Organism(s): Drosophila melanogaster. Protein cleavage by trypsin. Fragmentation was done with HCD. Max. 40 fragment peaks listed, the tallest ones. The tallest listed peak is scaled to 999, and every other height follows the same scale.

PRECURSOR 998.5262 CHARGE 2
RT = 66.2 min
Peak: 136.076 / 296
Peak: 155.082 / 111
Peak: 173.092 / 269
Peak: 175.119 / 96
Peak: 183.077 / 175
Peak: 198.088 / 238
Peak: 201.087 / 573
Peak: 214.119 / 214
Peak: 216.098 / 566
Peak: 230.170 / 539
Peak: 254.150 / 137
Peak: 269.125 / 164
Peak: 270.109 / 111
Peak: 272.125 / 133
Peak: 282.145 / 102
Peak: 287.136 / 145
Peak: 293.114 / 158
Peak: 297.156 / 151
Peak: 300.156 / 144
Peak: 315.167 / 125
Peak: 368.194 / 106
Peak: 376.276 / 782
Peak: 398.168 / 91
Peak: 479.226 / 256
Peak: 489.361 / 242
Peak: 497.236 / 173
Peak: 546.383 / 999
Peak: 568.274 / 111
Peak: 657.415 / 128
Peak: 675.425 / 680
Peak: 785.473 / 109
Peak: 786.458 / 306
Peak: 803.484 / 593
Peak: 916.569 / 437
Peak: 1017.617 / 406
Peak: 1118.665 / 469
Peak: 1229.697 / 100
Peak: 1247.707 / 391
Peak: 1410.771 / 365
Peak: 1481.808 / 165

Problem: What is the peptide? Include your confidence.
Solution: EAVNTAYETTLQEGLK[+229.1629], very high

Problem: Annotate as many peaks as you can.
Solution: {"546.383": "y3", "376.276": "y1", "675.425": "y4", "803.484": "y5", "201.087": "b2", "216.098": "int NT", "230.170": "whole tag", "1118.665": "y8", "916.569": "y6", "1017.617": "y7", "1247.707": "y9", "1410.771": "y10", "786.458": "y5-NH3", "136.076": "immonium Y", "173.092": "a2", "489.361": "y2", "198.088": "int NT-H2O", "214.119": "int VN", "183.077": "b2-H2O", "497.236": "b5-H2O", "1481.808": "y11", "269.125": "int NTA-H2O", "293.114": "int YE", "297.156": "int VNT-H2O", "287.136": "int NTA", "300.156": "b3", "657.415": "y4-H2O", "315.167": "int VNT", "568.274": "b6-H2O", "785.473": "y5-H2O", "282.145": "b3-H2O", "1229.697": "y9-H2O"}

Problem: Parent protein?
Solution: Probable enoyl-CoA hydratase, mitochondrial (Echs1, Q7JR58), residues 247 to 262.

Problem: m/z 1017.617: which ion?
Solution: At m/z 1017.617 the ion is y7, which denotes the last 7 residues (TLQEGLK), charge 1+.

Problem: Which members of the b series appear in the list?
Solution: b2 and b3.

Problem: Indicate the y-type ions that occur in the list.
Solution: y1, y2, y3, y4, y5, y6, y7, y8, y9, y10 and y11.